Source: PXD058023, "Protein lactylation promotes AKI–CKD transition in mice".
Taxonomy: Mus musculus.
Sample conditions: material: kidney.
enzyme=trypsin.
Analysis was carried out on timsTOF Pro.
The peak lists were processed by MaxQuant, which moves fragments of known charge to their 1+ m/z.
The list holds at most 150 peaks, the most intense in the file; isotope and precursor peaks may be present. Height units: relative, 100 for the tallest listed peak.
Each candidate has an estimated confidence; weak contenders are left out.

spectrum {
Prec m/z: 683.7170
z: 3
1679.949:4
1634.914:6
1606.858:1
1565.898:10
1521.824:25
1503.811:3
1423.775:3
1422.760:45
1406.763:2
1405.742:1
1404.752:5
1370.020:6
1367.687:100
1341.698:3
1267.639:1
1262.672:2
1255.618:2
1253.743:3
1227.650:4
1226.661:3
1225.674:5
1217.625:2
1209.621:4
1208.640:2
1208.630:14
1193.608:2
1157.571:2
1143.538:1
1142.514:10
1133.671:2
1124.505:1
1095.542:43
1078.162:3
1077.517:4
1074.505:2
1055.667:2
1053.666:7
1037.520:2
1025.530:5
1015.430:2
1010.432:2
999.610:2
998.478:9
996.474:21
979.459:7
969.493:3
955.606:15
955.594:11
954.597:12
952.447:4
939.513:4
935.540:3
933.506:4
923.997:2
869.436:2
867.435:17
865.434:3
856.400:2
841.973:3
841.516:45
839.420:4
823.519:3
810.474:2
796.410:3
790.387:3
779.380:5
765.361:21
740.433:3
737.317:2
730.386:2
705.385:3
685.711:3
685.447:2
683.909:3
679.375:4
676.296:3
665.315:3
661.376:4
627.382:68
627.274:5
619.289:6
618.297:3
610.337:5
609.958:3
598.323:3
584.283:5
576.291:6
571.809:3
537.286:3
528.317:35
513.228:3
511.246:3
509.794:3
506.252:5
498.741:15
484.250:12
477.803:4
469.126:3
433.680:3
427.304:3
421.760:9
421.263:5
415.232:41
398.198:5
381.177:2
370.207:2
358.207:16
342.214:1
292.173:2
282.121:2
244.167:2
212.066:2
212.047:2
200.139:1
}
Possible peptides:
- ALGQNPTNAEVLK[hydroxyisobutyryl]VLGNPK (probable)
Modifications: hydroxyisobutyrylation on K13; Monoisotopic mass: 2048.1266 Da; Precursor mass error: +1.3 ppm; Intensity explained: 56%; Backbone bonds with an ion: 12 of 18; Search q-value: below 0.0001; Measured neutral mass: 2048.129 Da
Fragment assignments:
244.167  y2
342.214  a4
358.207  y3
370.207  b4
398.198  y4-NH3
415.232  y4
421.263  y7^2
477.803  y8^2
484.250  b5
513.228  PTNAE internal
528.317  y5
627.382  y6
665.315  b7-NH3
779.380  b8-NH3
796.410  b8
841.516  y7
867.435  b9
923.997  y17-H2O^2
954.597  y8
955.594  y8 13C
979.459  b10-NH3
996.474  b10
1053.666  y9
1077.517  b11-H2O
1095.542  b11
1208.630  b12
1253.743  y11
1404.752  b13-H2O
1422.760  b13
1423.775  b13 13C
1503.811  b14-H2O
1521.824  b14
1565.898  y14
1634.914  b15
1679.949  y15